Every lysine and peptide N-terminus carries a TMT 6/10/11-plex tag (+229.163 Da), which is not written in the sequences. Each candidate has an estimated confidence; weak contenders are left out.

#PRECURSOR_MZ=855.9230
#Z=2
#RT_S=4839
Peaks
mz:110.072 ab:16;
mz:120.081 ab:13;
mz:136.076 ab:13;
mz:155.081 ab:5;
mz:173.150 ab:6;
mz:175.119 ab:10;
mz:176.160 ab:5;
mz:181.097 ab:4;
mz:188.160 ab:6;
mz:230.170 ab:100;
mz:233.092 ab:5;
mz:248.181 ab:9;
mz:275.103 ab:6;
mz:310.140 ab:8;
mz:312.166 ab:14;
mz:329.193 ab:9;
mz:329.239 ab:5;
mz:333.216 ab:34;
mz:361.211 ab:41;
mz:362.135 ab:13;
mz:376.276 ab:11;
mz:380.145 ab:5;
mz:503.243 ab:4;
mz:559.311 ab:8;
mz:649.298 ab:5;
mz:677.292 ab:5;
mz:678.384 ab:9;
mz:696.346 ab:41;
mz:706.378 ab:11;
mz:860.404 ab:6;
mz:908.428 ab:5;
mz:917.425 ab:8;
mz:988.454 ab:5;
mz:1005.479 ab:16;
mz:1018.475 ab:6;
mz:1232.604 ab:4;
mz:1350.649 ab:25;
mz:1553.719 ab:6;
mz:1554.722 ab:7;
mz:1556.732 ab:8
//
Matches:
1. MPTFPPDYGFPGR: 99%
PTMs: only the fixed ones | Formula: C78[13C]4H116N17[15N]O20S | Mass error: -7.2 ppm | Explained intensity: 73% | Bonds covered: 7 of 12 | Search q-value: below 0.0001 | Protein match: NADH dehydrogenase [ubiquinone] 1 beta subcomplex subunit 7 (NDUFB7, F6QMH7) | Location: 22-34 | Species: Equus caballus | Observed mass: 1709.831 Da | Residues the ladder does not order: P2-T3, P6-D7, Y8-F10, P11-G12
Fragment ions: 120.08 F immonium, 136.08 Y immonium, 155.08 PG internal, 175.12 y1, 230.17 whole tag, 310.14 PPD internal, 312.17 y3-NH3, 329.19 y3, 333.22 a1, 361.21 b1, 503.24 y9++, 559.31 b3, 677.29 PPDYGF internal, 678.38 a4, 696.35 y6, 706.38 b4, 908.43 y8, 988.45 y9-NH3, 1005.48 y9, 1350.65 y12

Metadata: The sample was sourced from Equus caballus. The sample: strain: Warmblood; material: gluteus medius muscle; mixed groups: myofibrillar myopathy and control horses in one TMT10 set; extract: RIPA buffer protein extract, tryptic peptides. Enzymatic digestion was performed using trypsin. Instrument for these spectra: Q Exactive HF.